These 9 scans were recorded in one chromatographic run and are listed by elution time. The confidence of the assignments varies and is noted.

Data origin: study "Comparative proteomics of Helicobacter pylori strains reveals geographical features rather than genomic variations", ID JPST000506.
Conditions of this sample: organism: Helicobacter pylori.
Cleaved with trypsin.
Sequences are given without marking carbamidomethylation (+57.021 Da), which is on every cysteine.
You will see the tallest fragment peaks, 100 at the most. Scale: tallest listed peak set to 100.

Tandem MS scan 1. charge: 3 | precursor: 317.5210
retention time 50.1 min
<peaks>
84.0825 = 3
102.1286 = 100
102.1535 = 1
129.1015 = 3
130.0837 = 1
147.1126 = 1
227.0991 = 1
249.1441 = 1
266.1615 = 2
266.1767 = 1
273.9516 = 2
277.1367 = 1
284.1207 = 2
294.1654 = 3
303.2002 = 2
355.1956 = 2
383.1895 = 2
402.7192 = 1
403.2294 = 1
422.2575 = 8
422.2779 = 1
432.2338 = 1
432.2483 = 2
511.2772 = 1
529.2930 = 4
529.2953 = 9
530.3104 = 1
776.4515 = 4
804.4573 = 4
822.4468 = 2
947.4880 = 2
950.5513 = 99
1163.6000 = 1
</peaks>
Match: RHKPEGVK, 90%
Intensity explained: 52%; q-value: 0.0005; Residues whose order the peaks leave open: R1-H2, G6-V7
Peak assignments: 129.1015 [y1-H2O+], 130.0837 [y1-NH3+], 147.1126 [y1+], 266.1767 [a2+], 277.1367 [b2-NH3+], 294.1654 [b2+], 303.2002 [y3+], 402.7192 [b7++], 422.2575 [b3+], 432.2483 [y4+], 511.2772 [y5-H2O+], 529.2953 [y5+], 776.4515 [y7-H2O+], 804.4573 [b7+], 950.5513 [prec+]

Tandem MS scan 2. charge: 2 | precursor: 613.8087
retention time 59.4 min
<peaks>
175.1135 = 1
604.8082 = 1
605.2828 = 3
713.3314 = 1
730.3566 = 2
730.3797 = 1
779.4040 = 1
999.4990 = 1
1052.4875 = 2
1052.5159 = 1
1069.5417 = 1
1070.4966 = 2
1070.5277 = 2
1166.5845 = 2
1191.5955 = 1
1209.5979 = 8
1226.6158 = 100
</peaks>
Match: RAYGPGQHGQR, 90%
Intensity explained: 83%; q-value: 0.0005; Residues whose order the peaks leave open: A2-G4, P5-Q7, H8-Q10
Peak assignments: 604.8082 [prec-H2O++], 713.3314 [b7-NH3+], 730.3566 [b7+], 779.4040 [y7+], 1052.5159 [b10+], 1070.5277 [y10+], 1226.6158 [prec+]

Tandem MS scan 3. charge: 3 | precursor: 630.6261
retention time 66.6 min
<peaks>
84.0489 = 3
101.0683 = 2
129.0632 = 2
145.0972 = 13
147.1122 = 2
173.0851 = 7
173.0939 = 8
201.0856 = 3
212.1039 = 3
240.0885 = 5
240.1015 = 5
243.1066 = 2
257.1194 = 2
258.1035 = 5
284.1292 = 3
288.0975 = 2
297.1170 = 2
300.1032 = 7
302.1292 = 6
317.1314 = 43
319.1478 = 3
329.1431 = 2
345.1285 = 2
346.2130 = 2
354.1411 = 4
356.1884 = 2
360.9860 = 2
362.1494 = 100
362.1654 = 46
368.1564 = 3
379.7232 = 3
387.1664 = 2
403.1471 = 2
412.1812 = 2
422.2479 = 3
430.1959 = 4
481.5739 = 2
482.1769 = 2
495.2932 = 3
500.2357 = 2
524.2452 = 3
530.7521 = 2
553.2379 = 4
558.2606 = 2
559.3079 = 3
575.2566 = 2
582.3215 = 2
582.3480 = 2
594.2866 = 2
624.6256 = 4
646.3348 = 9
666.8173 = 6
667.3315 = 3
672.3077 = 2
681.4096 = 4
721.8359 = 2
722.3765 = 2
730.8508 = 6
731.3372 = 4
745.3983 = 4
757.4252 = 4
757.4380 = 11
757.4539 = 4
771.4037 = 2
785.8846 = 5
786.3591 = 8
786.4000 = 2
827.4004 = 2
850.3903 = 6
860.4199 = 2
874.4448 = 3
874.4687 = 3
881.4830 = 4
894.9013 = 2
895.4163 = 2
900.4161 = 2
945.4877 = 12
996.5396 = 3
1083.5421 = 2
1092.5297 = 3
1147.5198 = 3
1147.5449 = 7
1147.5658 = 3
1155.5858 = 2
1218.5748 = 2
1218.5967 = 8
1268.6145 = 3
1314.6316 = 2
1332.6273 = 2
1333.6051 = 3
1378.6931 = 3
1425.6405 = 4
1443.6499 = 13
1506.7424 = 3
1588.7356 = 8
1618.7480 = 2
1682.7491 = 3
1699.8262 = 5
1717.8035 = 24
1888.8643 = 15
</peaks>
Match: TAEQQNASDAEVSHM(ox)KK, 99%
Intensity explained: 32%; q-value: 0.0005; Residues whose order the peaks leave open: M15-K16
Peak assignments: 145.0972 [a2+], 147.1122 [y1+], 173.0939 [b2+], 284.1292 [b3-H2O+], 302.1292 [b3+], 403.1471 [internal SDAE], 412.1812 [b4-H2O+], 422.2479 [y3+], 430.1959 [b4+], 530.7521 [y9++], 558.2606 [b5+], 559.3079 [y4+], 624.6256 [prec-H2O+++], 646.3348 [y5+], 666.8173 [y12++], 672.3077 [b6+], 681.4096 [y6-CH4SO+], 721.8359 [y13-H2O++], 730.8508 [y13++], 745.3983 [y6+], 786.3591 [y14-NH3++], 850.3903 [y15-H2O++], 874.4448 [y7+], 881.4830 [y8-CH4SO+], 894.9013 [y16++], 945.4877 [y8+], 1083.5421 [y10-CH4SO+], 1147.5449 [y10+], 1218.5748 [y11+], 1314.6316 [y12-H2O+], 1332.6273 [y12+], 1443.6499 [y13-NH3+], 1588.7356 [y14+], 1717.8035 [y15+]

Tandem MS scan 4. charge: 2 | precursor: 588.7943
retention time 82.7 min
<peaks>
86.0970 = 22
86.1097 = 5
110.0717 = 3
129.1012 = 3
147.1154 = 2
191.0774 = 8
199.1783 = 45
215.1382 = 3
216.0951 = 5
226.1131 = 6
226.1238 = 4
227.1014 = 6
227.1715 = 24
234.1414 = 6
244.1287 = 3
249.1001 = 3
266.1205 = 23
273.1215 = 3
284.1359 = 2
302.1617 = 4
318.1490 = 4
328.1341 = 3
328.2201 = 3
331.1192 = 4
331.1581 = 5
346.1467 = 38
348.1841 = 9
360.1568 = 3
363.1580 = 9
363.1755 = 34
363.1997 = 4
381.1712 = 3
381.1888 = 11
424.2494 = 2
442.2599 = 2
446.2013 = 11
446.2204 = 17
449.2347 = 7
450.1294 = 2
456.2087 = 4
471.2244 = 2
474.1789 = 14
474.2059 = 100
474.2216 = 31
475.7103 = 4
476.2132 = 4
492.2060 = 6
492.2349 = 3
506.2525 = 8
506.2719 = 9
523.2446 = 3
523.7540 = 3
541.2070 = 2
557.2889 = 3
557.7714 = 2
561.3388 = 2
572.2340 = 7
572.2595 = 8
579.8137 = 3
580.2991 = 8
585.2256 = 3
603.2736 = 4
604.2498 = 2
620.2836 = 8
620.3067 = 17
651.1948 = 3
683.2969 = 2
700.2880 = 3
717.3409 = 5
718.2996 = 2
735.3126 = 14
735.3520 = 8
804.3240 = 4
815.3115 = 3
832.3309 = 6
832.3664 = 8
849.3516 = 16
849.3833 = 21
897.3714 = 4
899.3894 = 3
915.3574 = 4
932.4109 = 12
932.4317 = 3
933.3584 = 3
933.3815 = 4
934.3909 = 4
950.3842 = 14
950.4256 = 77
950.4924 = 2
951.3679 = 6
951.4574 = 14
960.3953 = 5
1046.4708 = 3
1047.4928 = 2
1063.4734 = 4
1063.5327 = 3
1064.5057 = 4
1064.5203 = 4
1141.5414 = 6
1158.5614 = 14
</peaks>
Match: LLTNDNGTNSK, 99%
Intensity explained: 36%; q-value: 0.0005; Residues whose order the peaks leave open: none
Peak assignments: 86.0970 [imm. L/I], 129.1012 [y1-H2O+], 147.1154 [y1+], 199.1783 [a2+], 227.1715 [b2+], 234.1414 [y2+], 328.2201 [b3+], 331.1192 [internal TND], 331.1581 [y3-NH3+], 348.1841 [y3+], 424.2494 [b4-H2O+], 442.2599 [b4+], 449.2347 [y4+], 475.7103 [y9++], 476.2132 [y9++ iso1], 506.2525 [y5+], 523.2446 [y10-H2O++], 557.2889 [b5+], 603.2736 [y6-NH3+], 620.3067 [y6+], 718.2996 [y7-NH3+], 735.3126 [y7+], 832.3309 [y8-NH3+], 849.3833 [y8+], 932.4109 [y9-H2O+], 933.3815 [y9-NH3+], 934.3909 [y9-NH3+ iso1], 950.4256 [y9+], 1046.4708 [y10-NH3+], 1063.4734 [y10+]

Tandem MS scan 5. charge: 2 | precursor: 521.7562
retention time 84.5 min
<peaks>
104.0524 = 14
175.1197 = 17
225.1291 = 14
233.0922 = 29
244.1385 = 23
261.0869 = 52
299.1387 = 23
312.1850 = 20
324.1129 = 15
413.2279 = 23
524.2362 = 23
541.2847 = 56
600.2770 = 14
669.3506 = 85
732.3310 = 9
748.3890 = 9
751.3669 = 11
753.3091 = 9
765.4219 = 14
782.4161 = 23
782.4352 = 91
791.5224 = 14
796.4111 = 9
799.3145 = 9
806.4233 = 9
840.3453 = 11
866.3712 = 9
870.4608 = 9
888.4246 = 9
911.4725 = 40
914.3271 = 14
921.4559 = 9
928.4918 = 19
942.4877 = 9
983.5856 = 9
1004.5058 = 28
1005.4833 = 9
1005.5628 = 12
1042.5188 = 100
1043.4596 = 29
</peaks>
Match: MEIQQTHR, 50% / MELQQTHR, 50%
Mass alone cannot separate the I and L versions.
Peak assignments (best match): 104.0524 [imm. M], 175.1197 [y1+], 233.0922 [a2+], 261.0869 [b2+], 413.2279 [y3+], 541.2847 [y4+], 669.3506 [y5+], 782.4352 [y6+], 911.4725 [y7+], 1042.5188 [prec+]

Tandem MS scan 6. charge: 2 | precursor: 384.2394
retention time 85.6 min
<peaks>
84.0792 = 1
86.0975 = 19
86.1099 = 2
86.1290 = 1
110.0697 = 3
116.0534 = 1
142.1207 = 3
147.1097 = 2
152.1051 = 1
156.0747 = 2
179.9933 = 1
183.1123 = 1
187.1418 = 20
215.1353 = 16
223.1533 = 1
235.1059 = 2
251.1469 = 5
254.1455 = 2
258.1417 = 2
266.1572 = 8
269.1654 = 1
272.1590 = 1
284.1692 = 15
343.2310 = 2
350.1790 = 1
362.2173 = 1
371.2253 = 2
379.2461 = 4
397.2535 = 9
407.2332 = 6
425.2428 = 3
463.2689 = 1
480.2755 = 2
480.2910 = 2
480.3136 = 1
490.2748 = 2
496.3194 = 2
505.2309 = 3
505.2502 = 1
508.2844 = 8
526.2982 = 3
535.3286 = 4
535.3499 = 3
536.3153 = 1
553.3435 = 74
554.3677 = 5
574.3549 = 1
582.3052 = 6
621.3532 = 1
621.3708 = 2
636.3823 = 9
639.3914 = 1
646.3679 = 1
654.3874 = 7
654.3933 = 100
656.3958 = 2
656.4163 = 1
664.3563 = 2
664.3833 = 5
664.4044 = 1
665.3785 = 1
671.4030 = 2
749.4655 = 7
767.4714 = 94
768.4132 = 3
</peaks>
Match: ITGVLHK, 99%
Intensity explained: 79%; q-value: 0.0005; Residues whose order the peaks leave open: none
Peak assignments: 84.0792 [imm. K-NH3], 86.0975 [imm. L/I], 110.0697 [imm. H], 147.1097 [y1+], 187.1418 [a2+], 215.1353 [b2+], 223.1533 [internal LH-CO], 251.1469 [internal LH], 254.1455 [b3-H2O+], 258.1417 [internal TGV], 266.1572 [y2-H2O+], 272.1590 [b3+], 284.1692 [y2+], 343.2310 [a4+], 371.2253 [b4+], 379.2461 [y3-H2O+], 397.2535 [y3+], 496.3194 [y4+], 536.3153 [y5-NH3+], 553.3435 [y5+], 621.3708 [b6+], 636.3823 [y6-H2O+], 654.3933 [y6+], 767.4714 [prec+]

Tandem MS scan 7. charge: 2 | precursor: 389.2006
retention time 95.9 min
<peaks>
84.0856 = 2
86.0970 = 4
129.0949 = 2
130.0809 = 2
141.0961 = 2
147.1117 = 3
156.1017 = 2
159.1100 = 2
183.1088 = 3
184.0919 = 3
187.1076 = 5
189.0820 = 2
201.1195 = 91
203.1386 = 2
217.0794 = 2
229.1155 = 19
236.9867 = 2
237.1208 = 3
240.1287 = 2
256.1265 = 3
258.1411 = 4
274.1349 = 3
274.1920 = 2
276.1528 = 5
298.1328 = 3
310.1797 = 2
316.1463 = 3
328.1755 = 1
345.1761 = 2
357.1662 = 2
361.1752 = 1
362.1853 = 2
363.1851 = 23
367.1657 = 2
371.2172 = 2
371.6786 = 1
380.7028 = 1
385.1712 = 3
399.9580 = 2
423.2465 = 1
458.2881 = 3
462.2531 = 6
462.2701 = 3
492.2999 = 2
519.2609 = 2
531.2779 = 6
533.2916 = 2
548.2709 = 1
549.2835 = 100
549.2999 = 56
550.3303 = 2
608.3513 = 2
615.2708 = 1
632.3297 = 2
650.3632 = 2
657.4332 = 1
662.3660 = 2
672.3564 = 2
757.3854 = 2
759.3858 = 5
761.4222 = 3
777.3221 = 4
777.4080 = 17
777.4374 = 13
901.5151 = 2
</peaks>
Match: DISVSEK, 99%
Intensity explained: 61%; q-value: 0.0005; Residues whose order the peaks leave open: none
Peak assignments: 86.0970 [imm. L/I], 147.1117 [y1+], 159.1100 [internal SV-CO], 187.1076 [internal SV], 201.1195 [a2+], 217.0794 [internal SE], 229.1155 [b2+], 256.1265 [internal SVS-H2O], 258.1411 [y2-H2O+], 274.1349 [internal SVS], 276.1528 [y2+], 316.1463 [b3+], 345.1761 [y3-H2O+], 363.1851 [y3+], 462.2531 [y4+], 531.2779 [y5-H2O+], 549.2835 [y5+], 662.3660 [y6+]

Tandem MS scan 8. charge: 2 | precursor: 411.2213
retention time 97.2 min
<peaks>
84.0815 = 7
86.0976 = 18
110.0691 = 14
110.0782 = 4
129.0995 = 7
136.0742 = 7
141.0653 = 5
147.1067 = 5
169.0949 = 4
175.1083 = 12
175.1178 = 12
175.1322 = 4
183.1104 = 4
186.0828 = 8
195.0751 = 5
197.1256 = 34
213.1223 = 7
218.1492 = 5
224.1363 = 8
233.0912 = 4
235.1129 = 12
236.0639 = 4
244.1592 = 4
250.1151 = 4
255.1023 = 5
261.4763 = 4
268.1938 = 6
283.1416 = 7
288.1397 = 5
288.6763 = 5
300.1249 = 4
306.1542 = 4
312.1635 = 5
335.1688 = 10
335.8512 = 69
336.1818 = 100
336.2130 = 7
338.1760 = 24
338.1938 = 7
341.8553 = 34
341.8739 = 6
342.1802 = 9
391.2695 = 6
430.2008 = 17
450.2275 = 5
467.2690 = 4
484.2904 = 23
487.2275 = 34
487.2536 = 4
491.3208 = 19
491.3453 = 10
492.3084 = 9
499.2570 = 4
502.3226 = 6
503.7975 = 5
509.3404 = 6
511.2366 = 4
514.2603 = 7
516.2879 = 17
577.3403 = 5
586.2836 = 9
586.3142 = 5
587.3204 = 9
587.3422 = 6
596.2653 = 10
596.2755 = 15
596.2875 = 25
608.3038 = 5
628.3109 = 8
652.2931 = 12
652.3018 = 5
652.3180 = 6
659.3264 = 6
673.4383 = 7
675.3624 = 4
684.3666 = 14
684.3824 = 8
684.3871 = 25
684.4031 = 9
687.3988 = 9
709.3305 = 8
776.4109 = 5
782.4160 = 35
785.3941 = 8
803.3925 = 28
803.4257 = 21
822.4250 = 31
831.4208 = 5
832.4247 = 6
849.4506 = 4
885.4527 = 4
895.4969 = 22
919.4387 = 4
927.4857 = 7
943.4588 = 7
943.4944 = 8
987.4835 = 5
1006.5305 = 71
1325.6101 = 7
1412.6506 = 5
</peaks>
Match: HPAPFPR, 90%
Intensity explained: 7%; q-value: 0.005; Residues whose order the peaks leave open: P4-P6
Peak assignments: 110.0691 [imm. H], 175.1178 [y1+], 235.1129 [b2+], 288.1397 [b3-H2O+], 306.1542 [b3+], 499.2570 [y4-NH3+], 516.2879 [y4+], 587.3204 [y5+], 684.3824 [y6+]

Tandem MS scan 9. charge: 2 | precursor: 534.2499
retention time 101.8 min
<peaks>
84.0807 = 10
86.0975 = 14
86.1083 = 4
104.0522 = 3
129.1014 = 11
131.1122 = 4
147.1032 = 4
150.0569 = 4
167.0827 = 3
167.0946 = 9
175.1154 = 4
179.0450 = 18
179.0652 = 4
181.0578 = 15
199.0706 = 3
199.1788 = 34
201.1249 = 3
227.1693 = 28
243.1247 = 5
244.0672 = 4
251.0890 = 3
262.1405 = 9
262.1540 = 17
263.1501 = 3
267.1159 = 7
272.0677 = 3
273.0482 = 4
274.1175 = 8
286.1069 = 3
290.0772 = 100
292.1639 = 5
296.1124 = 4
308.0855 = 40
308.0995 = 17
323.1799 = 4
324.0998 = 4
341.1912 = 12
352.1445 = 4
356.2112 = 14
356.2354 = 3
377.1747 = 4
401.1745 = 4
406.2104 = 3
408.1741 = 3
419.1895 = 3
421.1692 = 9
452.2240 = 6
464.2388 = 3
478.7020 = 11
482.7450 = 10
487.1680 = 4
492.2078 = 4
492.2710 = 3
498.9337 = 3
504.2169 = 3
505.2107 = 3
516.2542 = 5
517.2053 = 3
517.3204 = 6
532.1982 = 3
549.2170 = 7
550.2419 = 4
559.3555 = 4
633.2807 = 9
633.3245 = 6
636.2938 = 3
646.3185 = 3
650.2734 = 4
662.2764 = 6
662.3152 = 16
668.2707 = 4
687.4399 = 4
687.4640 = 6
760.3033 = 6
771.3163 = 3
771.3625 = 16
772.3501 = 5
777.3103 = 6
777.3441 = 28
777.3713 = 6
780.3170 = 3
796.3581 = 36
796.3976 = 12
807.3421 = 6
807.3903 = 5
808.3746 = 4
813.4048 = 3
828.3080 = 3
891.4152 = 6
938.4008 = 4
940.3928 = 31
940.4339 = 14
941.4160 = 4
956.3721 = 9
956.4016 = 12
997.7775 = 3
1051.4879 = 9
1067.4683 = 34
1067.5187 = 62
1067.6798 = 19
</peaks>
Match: KYNIGDDSR, 90%
Intensity explained: 15%; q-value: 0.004; Residues whose order the peaks leave open: K1-Y2, S8-R9
Peak assignments: 84.0807 [imm. K-NH3], 86.0975 [imm. L/I], 262.1540 [y2+], 292.1639 [b2+], 377.1747 [y3+], 406.2104 [b3+], 492.2078 [y4+], 532.1982 [y5-NH3+], 549.2170 [y5+], 662.3152 [y6+], 1067.5187 [prec+]